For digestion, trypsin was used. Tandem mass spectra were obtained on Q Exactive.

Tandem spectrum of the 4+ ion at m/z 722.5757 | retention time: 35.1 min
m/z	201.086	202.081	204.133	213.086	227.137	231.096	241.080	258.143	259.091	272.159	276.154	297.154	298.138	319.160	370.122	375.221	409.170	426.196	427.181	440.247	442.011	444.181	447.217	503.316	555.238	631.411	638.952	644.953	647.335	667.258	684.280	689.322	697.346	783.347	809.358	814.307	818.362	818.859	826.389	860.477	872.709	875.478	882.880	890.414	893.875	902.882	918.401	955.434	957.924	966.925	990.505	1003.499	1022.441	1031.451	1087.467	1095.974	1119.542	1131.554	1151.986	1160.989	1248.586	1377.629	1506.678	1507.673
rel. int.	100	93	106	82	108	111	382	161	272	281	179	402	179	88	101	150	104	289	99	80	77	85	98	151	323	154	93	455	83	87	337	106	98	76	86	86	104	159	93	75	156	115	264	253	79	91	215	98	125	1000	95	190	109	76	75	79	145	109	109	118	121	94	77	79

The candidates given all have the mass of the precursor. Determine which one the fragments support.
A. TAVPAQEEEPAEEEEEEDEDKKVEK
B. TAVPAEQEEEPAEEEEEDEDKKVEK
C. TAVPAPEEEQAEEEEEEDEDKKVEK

It is A, TAVPAQEEEPAEEEEEEDEDKKVEK.

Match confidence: 99%
Ions assigned:
- y2, 276.154
- y3, 375.221
- y4, 503.316
- y5, 631.411
- y7, 875.478
- y8, 990.505
- y9, 1119.542
- y10, 1248.586
- y11, 1377.629
- y11(2+), 689.322
- y12, 1506.678
- y13(2+), 818.362
- y14(2+), 882.880
- y15(2+), 918.401
- y16(2+), 966.925
- y16(3+), 644.953
- y17(2+), 1031.451
- y18(2+), 1095.974
- y22(3+), 872.709
- b3, 272.159
- b5, 440.247
- b7, 697.346
- b8, 826.389
- b9, 955.434
- y2-H2O, 258.143
- y16-H2O(2+), 957.924
- y17-H2O(2+), 1022.441
- y19-NH3(2+), 1151.986
- b8-NH3, 809.358
- internal AE, 201.086
- internal EE-CO, 231.096
- internal EE-H2O, 241.080
- internal EE, 259.091
- internal PAQ, 297.154
- internal EPA, 298.138
- internal PAQE, 426.196
- internal EEPA, 427.181
- internal PAQEE, 555.238
- internal PAQEEE, 684.280
- y13(2+)+i, 818.859
- y12+i, 1507.673